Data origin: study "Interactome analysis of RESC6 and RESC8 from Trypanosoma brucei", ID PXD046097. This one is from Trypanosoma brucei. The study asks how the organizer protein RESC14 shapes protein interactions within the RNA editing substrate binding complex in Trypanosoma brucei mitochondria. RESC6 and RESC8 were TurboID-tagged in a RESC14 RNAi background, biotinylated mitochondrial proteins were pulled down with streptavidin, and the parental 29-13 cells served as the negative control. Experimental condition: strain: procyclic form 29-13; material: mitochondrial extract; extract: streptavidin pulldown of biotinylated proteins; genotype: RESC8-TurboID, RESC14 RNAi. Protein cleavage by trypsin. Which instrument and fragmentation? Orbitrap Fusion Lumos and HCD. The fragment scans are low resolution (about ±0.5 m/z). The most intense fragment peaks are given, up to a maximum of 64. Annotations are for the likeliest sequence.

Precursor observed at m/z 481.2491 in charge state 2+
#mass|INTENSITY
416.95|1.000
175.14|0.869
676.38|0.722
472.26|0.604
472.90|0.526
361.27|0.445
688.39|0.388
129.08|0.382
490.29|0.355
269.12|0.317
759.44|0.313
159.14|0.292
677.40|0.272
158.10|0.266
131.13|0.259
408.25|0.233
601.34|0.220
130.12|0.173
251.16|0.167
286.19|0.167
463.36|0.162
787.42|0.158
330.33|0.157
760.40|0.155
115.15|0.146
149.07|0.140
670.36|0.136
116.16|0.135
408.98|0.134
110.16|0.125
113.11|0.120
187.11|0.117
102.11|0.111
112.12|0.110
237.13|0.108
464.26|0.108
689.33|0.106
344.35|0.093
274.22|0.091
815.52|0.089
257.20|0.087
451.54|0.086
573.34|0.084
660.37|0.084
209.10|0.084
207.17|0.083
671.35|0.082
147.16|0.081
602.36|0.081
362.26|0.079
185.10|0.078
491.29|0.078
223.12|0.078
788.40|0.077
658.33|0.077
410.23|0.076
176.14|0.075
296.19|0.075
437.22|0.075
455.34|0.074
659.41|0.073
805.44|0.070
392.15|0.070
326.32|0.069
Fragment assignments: y1 175.14 | y2 274.22 | y3 361.27 | y4 490.29 | y5 676.38 | y6^2 416.95 | b2 286.19 | b4 601.34 | b5 688.39 | b6 787.42 | y1-NH3 158.10 | y2-NH3 257.20 | y5-H2O 658.33 | b2-NH3 269.12 | b3-NH3 455.34 | b5-H2O 670.36 | a1 102.11 | a4 573.34 | a5 660.37 | imm W 159.14 | y3 iso1 362.26 | y4 iso1 491.29 | b4 iso1 602.36 | y5 iso1 677.40 | b5 iso1 689.33 | b6 iso1 788.40
Potential peptides:
1. ERWESVR [0.99]
PTMs: none | Formula: C41H64N14O13 | Theoretical neutral mass: 960.4777 Da | Error: +6.1 ppm | Explained intensity: 54% | Cleavages seen: 6 of 6 | Protein: Uncharacterized protein (Tb08.5H5.480, Q57UJ2) | Species: Trypanosoma brucei | Order taken from the database: none